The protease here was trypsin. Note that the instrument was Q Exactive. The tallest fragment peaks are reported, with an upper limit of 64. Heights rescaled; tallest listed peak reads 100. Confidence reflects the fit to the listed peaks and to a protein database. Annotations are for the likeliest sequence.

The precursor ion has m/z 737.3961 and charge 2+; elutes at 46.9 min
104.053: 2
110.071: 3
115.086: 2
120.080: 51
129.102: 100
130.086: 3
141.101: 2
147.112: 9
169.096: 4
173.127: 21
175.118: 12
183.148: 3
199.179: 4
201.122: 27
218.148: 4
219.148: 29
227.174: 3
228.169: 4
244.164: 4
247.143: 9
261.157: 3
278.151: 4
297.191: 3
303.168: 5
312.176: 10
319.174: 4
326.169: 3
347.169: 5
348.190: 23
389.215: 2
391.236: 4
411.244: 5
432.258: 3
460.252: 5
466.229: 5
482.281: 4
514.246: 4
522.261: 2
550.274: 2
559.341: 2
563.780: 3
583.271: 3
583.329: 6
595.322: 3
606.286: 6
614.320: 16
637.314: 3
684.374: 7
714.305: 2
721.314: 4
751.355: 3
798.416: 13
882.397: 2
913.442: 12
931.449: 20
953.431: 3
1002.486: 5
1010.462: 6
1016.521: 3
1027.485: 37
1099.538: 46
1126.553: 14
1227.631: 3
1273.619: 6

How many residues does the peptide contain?
13 residues.

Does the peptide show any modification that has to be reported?
Modifications to report: none.

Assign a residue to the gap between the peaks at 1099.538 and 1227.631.
They sit 128.093 apart, and that matches lysine (K) (residue mass 128.095).

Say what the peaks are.
y1 (147.112), y2 (218.148), y5 (606.286), y6 (721.314), y8 (931.449), y8++ (466.229), y9 (1002.486), y10 (1099.538), y10++ (550.274), y11 (1227.631), y11++ (614.320), b2 (247.143), y1-H2O (129.102), y1-NH3 (130.086), y2-NH3 (201.122), y8-H2O (913.442), b6-NH3++ (312.176), a2 (219.148), int(PA-CO) (141.101), int(PA) (169.096), int(VK) (228.169), int(KPA) (297.191), int(PID) (326.169), int(PIDQE) (583.271), int(PIDQEM) (714.305), Imm-M (104.053), Imm-F (120.080)

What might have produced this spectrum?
{"FVKPAPIDQEMAK": "90%"}

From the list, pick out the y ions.
y1, y2, y5, y6, y8, y9, y10 and y11.

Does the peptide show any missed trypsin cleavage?
No.

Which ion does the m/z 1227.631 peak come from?
Assignment for m/z 1227.631: y11, i.e. the last 11 residues (KPAPIDQEMAK), charge 1+.